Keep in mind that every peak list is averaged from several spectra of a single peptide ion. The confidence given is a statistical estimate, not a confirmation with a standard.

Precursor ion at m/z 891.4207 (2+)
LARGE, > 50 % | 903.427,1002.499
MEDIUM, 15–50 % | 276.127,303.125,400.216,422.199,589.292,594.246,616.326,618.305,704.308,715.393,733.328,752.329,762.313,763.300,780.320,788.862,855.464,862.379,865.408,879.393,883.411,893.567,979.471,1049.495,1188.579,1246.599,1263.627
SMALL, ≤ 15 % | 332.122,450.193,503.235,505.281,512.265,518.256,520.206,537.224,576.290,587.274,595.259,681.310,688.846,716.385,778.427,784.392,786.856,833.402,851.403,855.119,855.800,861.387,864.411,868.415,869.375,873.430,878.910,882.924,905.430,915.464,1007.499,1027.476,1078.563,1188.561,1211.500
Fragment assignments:
  618.305 y5
  733.328 y6
  903.427 y8
  1002.499 y9
  1188.579 y10
  303.125 b3
  450.193 b4
  537.224 b5
  594.246 b6
  780.320 b7
  879.393 b8
  1049.495 b10
  788.862 y14-NH3^2
  762.313 b7-H2O
  763.300 b7-NH3
  861.387 b8-H2O
  422.199 a4
  752.329 a7
  851.403 a8
  595.259 b6 13C
First choice: STNFSGWVAVDDDQLK 0.99
Modified residues: none | Chemical formula: C78H116N20O28 | Theoretical neutral mass: 1780.8268 Da

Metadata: Taxonomy: Zea mays. The method of fragmentation was CID.